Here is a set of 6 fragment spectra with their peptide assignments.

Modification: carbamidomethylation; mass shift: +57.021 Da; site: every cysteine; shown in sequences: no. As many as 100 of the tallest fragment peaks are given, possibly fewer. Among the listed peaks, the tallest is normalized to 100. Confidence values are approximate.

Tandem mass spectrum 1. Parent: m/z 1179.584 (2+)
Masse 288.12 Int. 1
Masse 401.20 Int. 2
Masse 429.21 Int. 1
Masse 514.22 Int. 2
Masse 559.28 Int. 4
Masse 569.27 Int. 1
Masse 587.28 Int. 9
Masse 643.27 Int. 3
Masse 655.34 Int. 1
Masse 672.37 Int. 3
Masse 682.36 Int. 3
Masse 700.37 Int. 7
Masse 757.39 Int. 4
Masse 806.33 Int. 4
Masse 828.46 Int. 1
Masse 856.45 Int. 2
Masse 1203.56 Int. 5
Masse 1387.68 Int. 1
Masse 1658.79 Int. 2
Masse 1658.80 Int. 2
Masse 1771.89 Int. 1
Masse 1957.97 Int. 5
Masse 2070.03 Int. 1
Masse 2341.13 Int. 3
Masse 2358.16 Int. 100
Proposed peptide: GTELWLGVDALGLNIYEHDDK - 0.99
Chemical formula: C106H160N26O35 | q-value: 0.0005 | Neutral mass: 2357.153 Da
Fragment matches: 288.12 [b3+], 401.20 [b4+], 429.21 [int. ELW], 514.22 [y4+], 559.28 [a5+], 569.27 [b5-H2O+], 587.28 [b5+], 643.27 [y5+], 672.37 [a6+], 682.36 [b6-H2O+], 700.37 [b6+], 757.39 [b7+], 806.33 [y6+], 828.46 [a8+], 856.45 [b8+], 1203.56 [y10+], 1387.68 [y12+], 1658.80 [y15+], 1771.89 [y16+], 1957.97 [y17+], 2358.16 [parent+]

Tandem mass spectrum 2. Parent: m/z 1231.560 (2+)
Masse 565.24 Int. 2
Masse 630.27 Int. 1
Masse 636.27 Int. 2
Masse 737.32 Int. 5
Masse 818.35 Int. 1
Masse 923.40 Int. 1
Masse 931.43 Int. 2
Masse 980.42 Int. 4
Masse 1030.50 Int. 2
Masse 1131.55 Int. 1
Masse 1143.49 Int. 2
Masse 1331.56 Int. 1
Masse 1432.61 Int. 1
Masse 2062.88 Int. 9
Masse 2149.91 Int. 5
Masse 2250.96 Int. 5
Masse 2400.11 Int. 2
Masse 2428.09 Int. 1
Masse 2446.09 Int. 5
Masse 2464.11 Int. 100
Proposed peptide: LVTSPCCIVTSTYGWTANM(ox)ER - 0.99
Chemical formula: C104H164N28O35S3 | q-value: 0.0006 | Neutral mass: 2461.105 Da
Fragment matches: 565.24 [y4+], 636.27 [y5+], 737.32 [y6+], 818.35 [b7+], 923.40 [y7+], 931.43 [b8+], 980.42 [y8+], 1030.50 [b9+], 1131.55 [b10+], 1143.49 [y9+], 1331.56 [y11+], 1432.61 [y12+]

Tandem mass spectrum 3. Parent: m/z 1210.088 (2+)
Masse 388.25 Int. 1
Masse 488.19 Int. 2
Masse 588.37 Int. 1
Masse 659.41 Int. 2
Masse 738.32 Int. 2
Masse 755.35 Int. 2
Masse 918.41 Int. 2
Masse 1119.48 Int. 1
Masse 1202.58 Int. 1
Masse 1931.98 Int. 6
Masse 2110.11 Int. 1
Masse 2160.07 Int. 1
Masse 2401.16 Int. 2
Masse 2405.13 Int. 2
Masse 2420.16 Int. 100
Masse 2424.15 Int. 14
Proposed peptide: VCNNPGLYSNPELCAAASLALGK - 0.90
Chemical formula: C103H167N29O34S2 | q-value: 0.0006 | Neutral mass: 2418.161 Da
Fragment matches: 388.25 [y4+], 488.19 [b4+], 588.37 [y6+], 659.41 [y7+], 738.32 [b7-NH3+], 755.35 [b7+], 918.41 [b8+], 1119.48 [b10+], 1931.98 [y19+], 2160.07 [y21+]

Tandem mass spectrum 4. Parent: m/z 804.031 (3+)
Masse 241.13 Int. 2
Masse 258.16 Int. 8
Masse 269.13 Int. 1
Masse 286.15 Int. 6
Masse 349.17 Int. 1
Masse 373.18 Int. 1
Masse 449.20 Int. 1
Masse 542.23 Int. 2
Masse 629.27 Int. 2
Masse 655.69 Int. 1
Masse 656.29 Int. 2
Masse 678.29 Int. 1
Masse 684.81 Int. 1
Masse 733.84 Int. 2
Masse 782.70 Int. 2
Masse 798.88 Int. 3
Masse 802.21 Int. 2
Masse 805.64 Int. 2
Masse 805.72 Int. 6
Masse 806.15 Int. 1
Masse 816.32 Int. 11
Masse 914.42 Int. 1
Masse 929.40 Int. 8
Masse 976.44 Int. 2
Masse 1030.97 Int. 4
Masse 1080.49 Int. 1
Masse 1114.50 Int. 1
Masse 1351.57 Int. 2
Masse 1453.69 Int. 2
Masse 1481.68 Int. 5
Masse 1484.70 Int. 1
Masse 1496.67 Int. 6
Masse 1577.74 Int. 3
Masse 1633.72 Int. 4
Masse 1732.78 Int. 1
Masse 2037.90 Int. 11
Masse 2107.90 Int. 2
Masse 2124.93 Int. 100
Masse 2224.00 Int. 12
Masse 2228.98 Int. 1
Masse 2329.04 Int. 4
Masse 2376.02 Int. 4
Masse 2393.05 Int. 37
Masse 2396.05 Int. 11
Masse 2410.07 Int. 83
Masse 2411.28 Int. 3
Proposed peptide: WVSSM(ox)AVHPAGDNIICGSYDSK - 0.99
Chemical formula: C103H156N28O35S2 | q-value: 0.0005 | Neutral mass: 2409.071 Da
Fragment matches: 258.16 [a2+], 286.15 [b2+], 349.17 [y3+], 373.18 [b3+], 656.29 [y6+], 678.29 [b6+], 684.81 [b13++], 782.70 [parent-CH4SO+++], 816.32 [y7+], 914.42 [b8+], 929.40 [y8+], 1351.57 [b13-NH3+], 1453.69 [a14+], 1481.68 [b14+], 1496.67 [y14+], 1577.74 [b15-NH3+], 1633.72 [y15+], 1732.78 [y16+], 2037.90 [y19+], 2107.90 [y20-NH3+], 2124.93 [y20+], 2224.00 [y21+], 2410.07 [parent+]

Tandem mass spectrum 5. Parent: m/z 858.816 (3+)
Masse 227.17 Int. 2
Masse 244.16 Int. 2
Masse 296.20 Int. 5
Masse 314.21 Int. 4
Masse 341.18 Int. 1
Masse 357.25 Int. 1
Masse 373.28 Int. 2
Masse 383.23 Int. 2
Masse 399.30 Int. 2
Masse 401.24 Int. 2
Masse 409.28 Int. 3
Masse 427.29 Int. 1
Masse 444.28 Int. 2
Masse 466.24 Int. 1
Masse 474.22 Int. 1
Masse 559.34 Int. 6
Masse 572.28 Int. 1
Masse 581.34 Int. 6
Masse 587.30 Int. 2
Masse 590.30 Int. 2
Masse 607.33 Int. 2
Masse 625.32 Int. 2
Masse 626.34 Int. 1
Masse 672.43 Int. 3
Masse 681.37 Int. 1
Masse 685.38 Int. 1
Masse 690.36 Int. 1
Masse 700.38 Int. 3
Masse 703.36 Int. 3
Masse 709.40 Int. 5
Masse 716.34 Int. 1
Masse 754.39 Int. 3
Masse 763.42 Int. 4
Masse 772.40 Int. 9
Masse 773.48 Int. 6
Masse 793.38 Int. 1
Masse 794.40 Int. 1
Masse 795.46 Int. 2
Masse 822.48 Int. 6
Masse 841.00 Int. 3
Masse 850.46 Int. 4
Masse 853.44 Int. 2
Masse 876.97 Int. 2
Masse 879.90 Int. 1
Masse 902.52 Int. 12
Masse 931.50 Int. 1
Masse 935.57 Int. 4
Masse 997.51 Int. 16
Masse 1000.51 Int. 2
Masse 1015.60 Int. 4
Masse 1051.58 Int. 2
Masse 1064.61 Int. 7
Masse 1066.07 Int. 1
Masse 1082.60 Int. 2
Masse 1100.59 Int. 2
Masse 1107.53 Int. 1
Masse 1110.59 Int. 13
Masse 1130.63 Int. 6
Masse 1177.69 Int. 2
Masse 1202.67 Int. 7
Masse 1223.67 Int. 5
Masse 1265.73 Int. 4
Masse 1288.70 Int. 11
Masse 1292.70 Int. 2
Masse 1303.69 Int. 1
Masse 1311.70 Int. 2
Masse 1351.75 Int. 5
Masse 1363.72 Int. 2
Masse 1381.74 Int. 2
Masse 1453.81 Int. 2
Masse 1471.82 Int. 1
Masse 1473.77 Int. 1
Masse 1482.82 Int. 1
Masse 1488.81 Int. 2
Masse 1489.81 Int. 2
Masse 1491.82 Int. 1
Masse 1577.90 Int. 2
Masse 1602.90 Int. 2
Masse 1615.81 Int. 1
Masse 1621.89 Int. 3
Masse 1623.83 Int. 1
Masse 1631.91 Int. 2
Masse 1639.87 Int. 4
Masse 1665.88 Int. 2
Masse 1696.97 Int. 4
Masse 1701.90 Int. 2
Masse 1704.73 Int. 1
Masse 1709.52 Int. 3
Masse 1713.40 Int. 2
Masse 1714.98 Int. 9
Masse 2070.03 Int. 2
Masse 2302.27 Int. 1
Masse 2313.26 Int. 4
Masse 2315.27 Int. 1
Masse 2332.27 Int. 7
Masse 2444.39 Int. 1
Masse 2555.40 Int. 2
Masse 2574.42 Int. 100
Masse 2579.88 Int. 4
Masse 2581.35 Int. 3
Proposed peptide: EERPLFPQILSSIELLQHSLPK - 0.99
Chemical formula: C118H192N30O34 | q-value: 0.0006 | Neutral mass: 2573.426 Da
Fragment matches: 244.16 [y2+], 296.20 [int. ILS-H2O], 314.21 [int. ILS], 357.25 [y3+], 401.24 [int. ILSS], 444.28 [y4+], 466.24 [int. LQHS], 581.34 [y5+], 625.32 [b5+], 690.36 [b12-H2O++], 709.40 [y6+], 754.39 [b6-H2O+], 772.40 [b6+], 822.48 [y7+], 876.97 [b15++], 935.57 [y8+], 997.51 [b8+], 1064.61 [y9+], 1066.07 [b18++], 1082.60 [a9+], 1100.59 [b19-H2O++], 1110.59 [b9+], 1177.69 [y10+], 1223.67 [b10+], 1292.70 [b11-H2O+], 1351.75 [y12+], 1577.90 [y14+], 1639.87 [b14+], 2313.26 [b20-H2O+], 2574.42 [parent+]

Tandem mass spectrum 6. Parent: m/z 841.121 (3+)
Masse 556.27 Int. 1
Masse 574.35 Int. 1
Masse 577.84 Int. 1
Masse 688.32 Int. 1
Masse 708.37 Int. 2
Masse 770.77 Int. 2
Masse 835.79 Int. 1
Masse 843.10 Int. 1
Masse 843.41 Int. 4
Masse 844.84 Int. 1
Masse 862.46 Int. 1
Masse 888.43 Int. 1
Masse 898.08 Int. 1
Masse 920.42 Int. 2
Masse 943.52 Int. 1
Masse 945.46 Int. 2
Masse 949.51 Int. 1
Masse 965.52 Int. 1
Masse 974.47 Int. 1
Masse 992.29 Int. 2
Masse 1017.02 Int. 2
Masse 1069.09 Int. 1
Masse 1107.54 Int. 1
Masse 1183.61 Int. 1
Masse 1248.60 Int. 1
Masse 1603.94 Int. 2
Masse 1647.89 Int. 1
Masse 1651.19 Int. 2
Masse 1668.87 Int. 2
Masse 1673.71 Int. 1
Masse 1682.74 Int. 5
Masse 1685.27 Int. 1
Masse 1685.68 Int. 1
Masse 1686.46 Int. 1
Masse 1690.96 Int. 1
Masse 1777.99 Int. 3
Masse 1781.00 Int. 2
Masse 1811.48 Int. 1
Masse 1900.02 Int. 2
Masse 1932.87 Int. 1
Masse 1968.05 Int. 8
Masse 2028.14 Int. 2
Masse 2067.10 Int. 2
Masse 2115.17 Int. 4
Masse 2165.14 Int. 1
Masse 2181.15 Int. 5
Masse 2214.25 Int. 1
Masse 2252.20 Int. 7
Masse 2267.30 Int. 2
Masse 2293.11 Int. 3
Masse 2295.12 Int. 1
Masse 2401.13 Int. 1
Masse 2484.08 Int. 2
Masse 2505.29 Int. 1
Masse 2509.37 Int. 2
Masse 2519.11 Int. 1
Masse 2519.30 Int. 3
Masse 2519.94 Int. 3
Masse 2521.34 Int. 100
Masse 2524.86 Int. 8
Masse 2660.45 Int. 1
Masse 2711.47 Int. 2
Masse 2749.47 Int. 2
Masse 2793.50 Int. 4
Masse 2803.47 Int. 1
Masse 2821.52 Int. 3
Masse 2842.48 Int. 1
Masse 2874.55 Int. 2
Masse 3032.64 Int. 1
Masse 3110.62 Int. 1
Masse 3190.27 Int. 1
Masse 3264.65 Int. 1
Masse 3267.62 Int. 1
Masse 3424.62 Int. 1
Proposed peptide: GSYVSIHSSGFRDFLLKPELLR - 0.90
Chemical formula: C116H181N31O32 | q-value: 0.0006 | Neutral mass: 2520.341 Da
Fragment matches: 688.32 [b13-H2O++], 949.51 [y16-NH3++], 1603.94 [y13+], 1690.96 [y14+], 1777.99 [y15+], 2028.14 [y17+], 2115.17 [y18+], 2214.25 [y19+]

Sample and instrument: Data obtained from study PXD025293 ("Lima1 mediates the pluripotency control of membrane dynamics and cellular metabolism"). Sample species: Mus musculus. Protein cleavage by trypsin. Spectra were acquired on timsTOF Pro. These are deconvoluted peaks, so an ion of higher charge, the precursor included, can appear at its 1+ m/z.